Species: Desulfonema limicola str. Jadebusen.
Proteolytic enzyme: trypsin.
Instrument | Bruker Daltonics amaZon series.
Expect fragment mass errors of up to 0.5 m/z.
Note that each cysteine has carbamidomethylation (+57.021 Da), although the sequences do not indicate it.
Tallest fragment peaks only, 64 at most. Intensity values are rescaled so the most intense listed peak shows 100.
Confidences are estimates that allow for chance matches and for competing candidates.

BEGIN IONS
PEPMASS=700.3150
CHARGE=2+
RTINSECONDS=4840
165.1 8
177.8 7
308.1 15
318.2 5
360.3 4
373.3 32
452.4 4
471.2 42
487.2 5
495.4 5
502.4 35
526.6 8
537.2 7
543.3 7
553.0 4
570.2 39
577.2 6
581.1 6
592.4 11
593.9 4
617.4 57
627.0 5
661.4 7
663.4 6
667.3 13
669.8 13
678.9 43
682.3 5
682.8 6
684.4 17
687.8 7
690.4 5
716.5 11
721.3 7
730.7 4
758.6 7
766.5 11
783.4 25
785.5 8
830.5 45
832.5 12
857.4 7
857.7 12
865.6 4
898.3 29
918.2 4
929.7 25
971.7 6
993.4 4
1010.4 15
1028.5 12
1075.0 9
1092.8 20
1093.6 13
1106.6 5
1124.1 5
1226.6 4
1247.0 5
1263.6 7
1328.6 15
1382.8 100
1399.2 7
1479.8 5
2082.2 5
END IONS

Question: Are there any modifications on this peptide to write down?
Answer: No, there is none to report.

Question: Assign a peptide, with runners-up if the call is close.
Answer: {"FCYVNVDEPTR": "very high, 99%"}

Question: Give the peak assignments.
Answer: 373.3 -> y3 +PTR; 502.4 -> y4 +E; 617.4 -> y5 +D; 716.5 -> y6 +V; 830.5 -> y7 +N; 929.7 -> y8 +V; 1092.8 -> y9 +Y; 627.0 -> y10++ +C; 308.1 -> b2 +FC; 471.2 -> b3 +Y; 570.2 -> b4 +V; 684.4 -> b5 +N; 783.4 -> b6 +V; 898.3 -> b7 +D; 667.3 -> b5-NH3; 766.5 -> b6-NH3; 1010.4 -> b8-NH3; 1106.6 -> b9-H2O

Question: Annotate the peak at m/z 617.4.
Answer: The peak at m/z 617.4 belongs to y5, i.e. the last 5 residues (DEPTR), charge 1+.